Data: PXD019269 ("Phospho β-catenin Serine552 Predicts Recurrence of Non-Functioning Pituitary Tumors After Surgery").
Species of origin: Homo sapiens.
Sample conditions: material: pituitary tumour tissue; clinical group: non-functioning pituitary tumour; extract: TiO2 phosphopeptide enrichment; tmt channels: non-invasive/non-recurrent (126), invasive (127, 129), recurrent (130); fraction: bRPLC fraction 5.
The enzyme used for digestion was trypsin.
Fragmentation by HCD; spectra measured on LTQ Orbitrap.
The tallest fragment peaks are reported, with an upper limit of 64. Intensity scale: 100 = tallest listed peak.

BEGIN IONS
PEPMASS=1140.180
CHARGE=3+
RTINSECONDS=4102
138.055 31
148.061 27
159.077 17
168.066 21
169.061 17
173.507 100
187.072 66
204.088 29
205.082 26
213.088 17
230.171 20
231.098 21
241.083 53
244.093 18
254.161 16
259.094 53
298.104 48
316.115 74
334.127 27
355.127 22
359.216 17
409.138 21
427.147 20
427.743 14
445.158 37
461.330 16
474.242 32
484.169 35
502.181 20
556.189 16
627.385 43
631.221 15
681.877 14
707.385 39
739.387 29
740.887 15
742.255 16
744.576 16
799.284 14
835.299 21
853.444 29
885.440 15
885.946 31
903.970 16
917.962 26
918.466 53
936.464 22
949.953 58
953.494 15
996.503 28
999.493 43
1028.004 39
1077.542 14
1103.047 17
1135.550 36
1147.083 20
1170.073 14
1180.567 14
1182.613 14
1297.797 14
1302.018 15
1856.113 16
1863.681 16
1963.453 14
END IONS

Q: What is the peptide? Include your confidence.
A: {"[TMT6plex]-EDM[Oxidation]AALEK[TMT6plex]DYEEVGVDSVEGEGEEEGE": "99%"}

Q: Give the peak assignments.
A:
316.115: y3-H2O
187.072: y2-H2O
949.953: b12++
999.493: b13++
1028.004: b14++
445.158: y4-H2O
474.242: b2
885.946: b11++ iso1
739.387: b9++
148.061: y1
334.127: y3
205.082: y2
835.299: y8
230.171: cleaved tag
244.093: GEG internal
359.216: b1
631.221: y6-H2O
885.440: b11++
681.877: b8++
1077.542: b15++

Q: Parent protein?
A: Tubulin alpha-1A chain (TUBA1A, Q71U36), residues 423 to 449; the same sequence is also encoded elsewhere (other genes: 1).

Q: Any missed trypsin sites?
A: Yes, 1: after K8.

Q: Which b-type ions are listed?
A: b1, b2, b8, b9, b11, b12, b13, b14 and b15.

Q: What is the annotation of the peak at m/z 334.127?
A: The annotation at m/z 334.127 is y3, which stands for the last 3 residues (EGE), charge 1+.